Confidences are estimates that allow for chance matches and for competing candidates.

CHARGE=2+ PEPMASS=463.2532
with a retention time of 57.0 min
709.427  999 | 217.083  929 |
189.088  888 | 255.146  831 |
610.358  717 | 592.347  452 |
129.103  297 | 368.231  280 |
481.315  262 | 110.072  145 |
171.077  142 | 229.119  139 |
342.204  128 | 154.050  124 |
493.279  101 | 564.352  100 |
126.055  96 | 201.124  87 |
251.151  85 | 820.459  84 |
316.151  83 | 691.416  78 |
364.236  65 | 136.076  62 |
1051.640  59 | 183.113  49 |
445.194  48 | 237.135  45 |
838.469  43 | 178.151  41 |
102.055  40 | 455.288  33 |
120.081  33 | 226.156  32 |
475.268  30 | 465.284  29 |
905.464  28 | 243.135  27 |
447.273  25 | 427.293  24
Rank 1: SEVEIIHV - high, 99%
Precursor error: +0.2 ppm
Matched intensity: 85%
Backbone bonds with an ion: 6 of 7
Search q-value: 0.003
Protein: Dipeptidyl peptidase 8 (DPP8, Q6V1X1)
Organism: Homo sapiens
Order not fixed by the main ion series: H7-V8
Fragment ions:
* 709.427 = y6
* 217.083 = b2
* 189.088 = a2
* 255.146 = y2
* 610.358 = y5
* 592.347 = y5-18
* 368.231 = y3
* 481.315 = y4
* 110.072 = imm H
* 229.119 = internal EV
* 342.204 = internal VEI
* 493.279 = internal EIIH
* 201.124 = internal EV-28
* 251.151 = internal IH
* 820.459 = y7-18
* 316.151 = b3
* 691.416 = y6-18
* 364.236 = internal IIH
* 445.194 = b4
* 237.135 = y2-18
* 838.469 = y7
* 102.055 = imm E
* 455.288 = internal VEII
* 243.135 = internal EI

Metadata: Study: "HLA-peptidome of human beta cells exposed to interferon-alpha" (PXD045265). The origin of the sample is Homo sapiens. Sample details: strain: ECN90 beta-cell line; material: pancreatic beta cells; treatment: interferon-alpha; fraction: even HPLC fractions pool. Take into account that no protease digestion was applied to these peptides. MS used: Q Exactive HF.